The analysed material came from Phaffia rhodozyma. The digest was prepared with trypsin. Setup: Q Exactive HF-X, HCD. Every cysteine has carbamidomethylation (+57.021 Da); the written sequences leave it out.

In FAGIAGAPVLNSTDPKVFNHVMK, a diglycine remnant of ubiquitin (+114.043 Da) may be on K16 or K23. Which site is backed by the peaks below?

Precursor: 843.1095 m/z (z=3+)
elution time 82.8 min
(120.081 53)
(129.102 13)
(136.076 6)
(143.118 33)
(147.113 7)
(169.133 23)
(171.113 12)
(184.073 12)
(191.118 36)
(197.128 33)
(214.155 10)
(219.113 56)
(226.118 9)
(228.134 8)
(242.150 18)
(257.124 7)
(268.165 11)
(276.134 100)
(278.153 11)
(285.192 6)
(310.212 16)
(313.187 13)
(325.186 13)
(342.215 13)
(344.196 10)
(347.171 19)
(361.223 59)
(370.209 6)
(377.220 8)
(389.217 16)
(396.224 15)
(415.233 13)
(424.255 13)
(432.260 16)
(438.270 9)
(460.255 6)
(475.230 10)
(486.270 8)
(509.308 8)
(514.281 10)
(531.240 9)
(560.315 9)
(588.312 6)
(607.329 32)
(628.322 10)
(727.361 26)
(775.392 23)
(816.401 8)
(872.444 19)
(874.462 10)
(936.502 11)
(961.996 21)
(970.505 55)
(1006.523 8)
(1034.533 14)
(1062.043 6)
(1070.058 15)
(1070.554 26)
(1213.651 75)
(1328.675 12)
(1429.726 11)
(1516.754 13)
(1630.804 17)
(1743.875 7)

Ion(s) y2 at 278.153, y4 at 514.281 and y6 at 775.392: match for K16, no match for K23. The modification sits at K16, so the peptide is FAGIAGAPVLNSTDPK(+114.04)VFNHVMK.

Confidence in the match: confident
Peak labels: y1 147.113 | y2 278.153 | y3 377.220 | y4 514.281 | y5 628.322 | y6 775.392 | y7 874.462 | y9 1213.651 | y9^2 607.329 | y10 1328.675 | y11 1429.726 | y12 1516.754 | y13 1630.804 | y14 1743.875 | y14^2 872.444 | y16^2 970.505 | y18^2 1034.533 | y19^2 1070.058 | b2 219.113 | b3 276.134 | b4 389.217 | b5 460.255 | b7 588.312 | y1-18 129.102 | y16-17^2 961.996 | a2 191.118 | a4 361.223 | a5 432.260 | a7 560.315 | int. GI-28 143.118 | int. PV-28 169.133 | int. GI 171.113 | int. PV 197.128 | int. GAP 226.118 | int. LN 228.134 | int. AGI 242.150 | int. APV 268.165 | int. PVL 310.212 | int. AGIA 313.187 | int. GAPV 325.186 | int. K(+114.04)V 342.215 | int. PVLN 424.255 | F immonium 120.081 | y19^2 M+1 1070.554